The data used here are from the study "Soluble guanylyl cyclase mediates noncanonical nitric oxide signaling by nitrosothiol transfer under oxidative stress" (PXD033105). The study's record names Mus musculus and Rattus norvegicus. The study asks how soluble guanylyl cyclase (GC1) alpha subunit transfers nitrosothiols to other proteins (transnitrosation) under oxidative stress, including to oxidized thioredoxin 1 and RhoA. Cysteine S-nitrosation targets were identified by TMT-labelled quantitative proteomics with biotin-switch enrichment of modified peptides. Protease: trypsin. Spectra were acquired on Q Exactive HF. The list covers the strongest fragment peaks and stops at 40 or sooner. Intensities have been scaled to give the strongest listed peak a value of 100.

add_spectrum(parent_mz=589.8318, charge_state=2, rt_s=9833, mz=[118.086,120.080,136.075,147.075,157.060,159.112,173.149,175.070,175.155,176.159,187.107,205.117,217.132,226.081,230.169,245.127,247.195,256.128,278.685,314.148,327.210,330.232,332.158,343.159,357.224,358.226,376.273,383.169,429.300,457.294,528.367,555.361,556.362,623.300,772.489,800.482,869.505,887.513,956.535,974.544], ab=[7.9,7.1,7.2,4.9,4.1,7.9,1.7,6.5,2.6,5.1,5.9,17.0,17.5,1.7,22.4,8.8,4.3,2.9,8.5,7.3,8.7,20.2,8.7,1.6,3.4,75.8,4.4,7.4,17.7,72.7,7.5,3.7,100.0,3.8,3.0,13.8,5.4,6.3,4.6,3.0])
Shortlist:
1. [TMT6plex]-QVVPFSSSV | confident
Chemical formula: C51[13C]4H88N11[15N]O16; Monoisotopic mass: 1177.6546 Da; Mass error: -4.7 ppm; Explained intensity: 86%; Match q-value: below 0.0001; Observed mass: 1177.649 Da
Explained peaks: 118.086: y1, 205.117: y2, 623.300: y6, 358.226: b1, 457.294: b2, 556.362: b3, 800.482: b5, 887.513: b6, 974.544: b7, 187.107: y2-H2O, 869.505: b6-H2O, 956.535: b7-H2O, 330.232: a1, 429.300: a2, 528.367: a3, 772.489: a5, 147.075: SS-CO internal, 157.060: SS-H2O internal, 175.070: SS internal, 217.132: PF-CO internal, 245.127: PF internal, 314.148: PFS-H2O internal, 332.158: PFS internal, 120.080: Imm-F, 230.169: whole tag